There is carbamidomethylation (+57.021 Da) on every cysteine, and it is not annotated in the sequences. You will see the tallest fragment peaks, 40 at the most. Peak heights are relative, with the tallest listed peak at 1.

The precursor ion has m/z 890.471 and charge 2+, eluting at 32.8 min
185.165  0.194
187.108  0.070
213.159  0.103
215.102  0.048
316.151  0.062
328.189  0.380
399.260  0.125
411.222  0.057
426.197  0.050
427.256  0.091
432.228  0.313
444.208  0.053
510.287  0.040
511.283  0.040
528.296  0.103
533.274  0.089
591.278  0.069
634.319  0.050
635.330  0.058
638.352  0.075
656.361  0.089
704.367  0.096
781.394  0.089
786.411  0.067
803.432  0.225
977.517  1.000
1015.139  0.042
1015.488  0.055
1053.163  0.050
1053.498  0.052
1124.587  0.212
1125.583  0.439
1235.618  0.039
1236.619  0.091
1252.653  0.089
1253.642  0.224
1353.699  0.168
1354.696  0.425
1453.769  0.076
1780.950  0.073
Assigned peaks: {"a2": 185.165, "y2-NH3": 187.108, "b2": 213.159, "internal VD": 215.102, "internal DVT": 316.151, "b3": 328.189, "a4": 399.260, "b4": 427.256, "y4": 432.228, "internal DVTQ": 444.208, "b5-H2O": 510.287, "b5": 528.296, "y5": 533.274, "y6": 634.319, "b6-H2O": 638.352, "b6": 656.361, "y7": 781.394, "b7-NH3": 786.411, "b7": 803.432, "y9": 977.517, "y10": 1124.587, "y11-NH3": 1235.618, "y11": 1252.653, "y12": 1353.699}
Peptide call: LVDVTQFPVFTTPMGK (0.99)
Mods: none | Calculated monoisotopic mass: 1778.9277 Da | Intensity explained: 67% | Bonds covered: 10 of 15

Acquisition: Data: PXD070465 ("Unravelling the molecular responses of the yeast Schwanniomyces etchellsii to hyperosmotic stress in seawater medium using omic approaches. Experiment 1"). Sample details: organism: Schwanniomyces etchellsii; strain: CECT 11406; material: yeast cells. The protease here was trypsin. Measured on TripleTOF 6600+.